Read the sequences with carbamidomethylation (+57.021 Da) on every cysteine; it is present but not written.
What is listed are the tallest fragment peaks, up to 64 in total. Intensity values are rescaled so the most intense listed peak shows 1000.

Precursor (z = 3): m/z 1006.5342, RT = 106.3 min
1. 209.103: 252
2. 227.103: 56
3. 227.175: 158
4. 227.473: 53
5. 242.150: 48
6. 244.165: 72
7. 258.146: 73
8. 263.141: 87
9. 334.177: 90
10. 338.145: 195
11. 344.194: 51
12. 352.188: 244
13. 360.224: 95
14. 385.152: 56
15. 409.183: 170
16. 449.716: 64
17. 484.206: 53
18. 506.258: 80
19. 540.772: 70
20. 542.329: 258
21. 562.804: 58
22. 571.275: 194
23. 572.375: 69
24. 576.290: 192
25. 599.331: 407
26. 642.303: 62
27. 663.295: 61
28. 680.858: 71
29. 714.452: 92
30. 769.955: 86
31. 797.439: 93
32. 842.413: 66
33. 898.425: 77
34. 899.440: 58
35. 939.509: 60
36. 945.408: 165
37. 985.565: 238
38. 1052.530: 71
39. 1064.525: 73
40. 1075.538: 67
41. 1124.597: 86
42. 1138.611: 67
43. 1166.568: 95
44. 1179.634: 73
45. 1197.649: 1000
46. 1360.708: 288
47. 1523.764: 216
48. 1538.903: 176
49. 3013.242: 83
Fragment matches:
360.224 → y4
572.375 → y6
714.452 → y8
985.565 → y11
1197.649 → y13
599.331 → y13 2+
1360.708 → y14
680.858 → y14 2+
1523.764 → y15
227.175 → b2
797.439 → b8
939.509 → b10
1124.597 → b12
1179.634 → y13-H2O
242.150 → int. AVA
258.146 → int. SAV
263.141 → int. VY
334.177 → int. AVY
484.206 → int. PDGVD
571.275 → int. PTSDAV
Top candidate: LLPTSDAVAANALSAVYYPDGVDAALVGGVK
ID confidence: 0.90
Runners-up: none
Elemental formula: C136H217N33O44 | Monoisotopic mass: 3016.5757 Da | Mass error: +1.7 ppm | Matched intensity: 53% | Source protein: Aminotransferase, class V (MXAN_0256, Q1DFN6) | Location: 290-320 | Species: Myxococcus xanthus | Residues the ladder does not order: P3-V8, N11-A12, L13-V16, P19-D20, G21-D23, L26-V27, G28-K31

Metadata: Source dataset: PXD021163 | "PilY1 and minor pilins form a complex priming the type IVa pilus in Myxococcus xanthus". The origin of the sample is Myxococcus xanthus DK 1622. Experimental condition: strain: DK1622 derivative. Cleaved with trypsin. Analysis was carried out on Q Exactive.